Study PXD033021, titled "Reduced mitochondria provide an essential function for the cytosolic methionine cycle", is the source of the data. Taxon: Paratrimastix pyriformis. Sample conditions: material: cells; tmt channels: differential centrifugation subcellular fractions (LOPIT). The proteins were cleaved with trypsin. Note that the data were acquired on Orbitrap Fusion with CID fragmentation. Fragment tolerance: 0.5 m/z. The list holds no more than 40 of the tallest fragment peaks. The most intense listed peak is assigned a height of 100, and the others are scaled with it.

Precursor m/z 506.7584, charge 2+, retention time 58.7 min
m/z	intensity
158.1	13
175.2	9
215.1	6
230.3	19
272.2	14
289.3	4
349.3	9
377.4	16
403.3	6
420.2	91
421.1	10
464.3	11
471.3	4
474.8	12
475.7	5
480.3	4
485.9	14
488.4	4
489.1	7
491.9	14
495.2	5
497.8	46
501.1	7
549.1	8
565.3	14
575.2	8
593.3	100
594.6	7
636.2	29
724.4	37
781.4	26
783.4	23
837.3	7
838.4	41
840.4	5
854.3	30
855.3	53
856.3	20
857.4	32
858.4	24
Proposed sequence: [+229.1629]-FSEMGGR
How sure: 99%
Theoretical neutral mass: 1011.5011 Da
Error: +1.2 ppm
Cleavages seen: 6 of 6
Organism: Paratrimastix pyriformis
Residues whose order the peaks leave open: none
Fragment matches:
- 175.2: y1
- 289.3: y3
- 420.2: y4
- 549.1: y5
- 636.2: y6
- 377.4: b1
- 464.3: b2
- 593.3: b3
- 724.4: b4
- 781.4: b5
- 838.4: b6
- 158.1: y1-NH3
- 215.1: y2-NH3
- 272.2: y3-NH3
- 403.3: y4-NH3
- 575.2: b3-H2O
- 349.3: a1
- 565.3: a3
- 497.8: prec-H2O 2+
- 421.1: y4 iso1